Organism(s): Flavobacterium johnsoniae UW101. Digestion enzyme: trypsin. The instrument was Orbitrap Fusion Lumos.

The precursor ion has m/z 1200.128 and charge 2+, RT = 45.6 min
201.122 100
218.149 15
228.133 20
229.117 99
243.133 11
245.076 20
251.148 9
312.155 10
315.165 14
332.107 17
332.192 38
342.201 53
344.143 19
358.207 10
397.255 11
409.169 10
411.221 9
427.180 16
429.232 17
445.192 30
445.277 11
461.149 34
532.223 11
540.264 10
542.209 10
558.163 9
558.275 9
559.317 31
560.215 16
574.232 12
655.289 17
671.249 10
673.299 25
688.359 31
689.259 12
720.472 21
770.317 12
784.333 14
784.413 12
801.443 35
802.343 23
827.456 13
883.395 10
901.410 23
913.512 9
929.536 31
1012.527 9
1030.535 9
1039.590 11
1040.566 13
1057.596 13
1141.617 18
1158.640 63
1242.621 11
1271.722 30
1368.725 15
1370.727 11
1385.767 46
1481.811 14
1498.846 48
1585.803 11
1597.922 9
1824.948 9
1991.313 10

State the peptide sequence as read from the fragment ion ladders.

The precursor is at m/z 1200.128, its charge is 2+, and its neutral mass is 2398.241 Da.

Reading the y ions from the C-terminus, with water plus a proton (19.018) as the start:
y2 218.149: +199.131 = perhaps A + K (order unknown)
y3 332.192: +114.043 = N
y4 445.277: +113.085 = L/I
y5 559.317: +114.040 = N
y6 688.359: +129.042 = E
y7 801.443: +113.084 = L/I
y8 929.536: +128.093 = K
y9 1057.596: +128.060 = Q
y10 1158.640: +101.044 = T
y11 1271.722: +113.082 = L/I
y12 1385.767: +114.045 = N
y13 1498.846: +113.079 = L/I
y14 1597.922: +99.076 = V
Spacing between the final y ion and MH+: 801.33 = a gap of unknown composition

b series, N-terminal end first, starting from the mass of a proton (1.007):
b2 229.117: +228.110 = perhaps D + L/I, or E + V, or M + P (order unknown)
b3 342.201: +113.084 = L/I
b4 429.232: +87.031 = S
b5 558.275: +129.043 = E
b6 673.299: +115.024 = D
b7 802.343: +129.044 = E
b8 901.410: +99.067 = V

Sequence with mass gaps: [228.110 Da]LSEDEVLNLTQKLENLN[199.131 Da]. Leu and Ile weigh the same, so both are written L.

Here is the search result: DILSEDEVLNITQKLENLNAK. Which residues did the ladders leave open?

DI accounts for the 228.110 gap (calc. 228.111).
AK accounts for the 199.131 gap (calc. 199.132).
Peptide mass: 2398.259 Da (calculated).

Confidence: 99%
Fragment assignments: a2 at 201.12 | y2 at 218.15 | internal-LN at 228.13 | b2 at 229.12 | internal-LE at 243.13 | internal-ED at 245.08 | y3-NH3 at 315.17 | internal-SED at 332.11 | y3 at 332.19 | b3 at 342.20 | internal-DEV at 344.14 | internal-TQK at 358.21 | b4-H2O at 411.22 | b4 at 429.23 | internal-LSED at 445.19 | y4 at 445.28 | internal-SEDE at 461.15 | b5-H2O at 540.26 | b5 at 558.28 | y5 at 559.32 | b6-H2O at 655.29 | b6 at 673.30 | y6 at 688.36 | b7-H2O at 784.33 | y7-NH3 at 784.41 | y7 at 801.44 | b7 at 802.34 | b8-H2O at 883.40 | b8 at 901.41 | y8 at 929.54 | y9-H2O at 1039.59 | y9-NH3 at 1040.57 | y9 at 1057.60 | y10-NH3 at 1141.62 | y10 at 1158.64 | y11 at 1271.72 | y12 at 1385.77 | y13 at 1498.85 | y14 at 1597.92 | y16-NH3 at 1824.95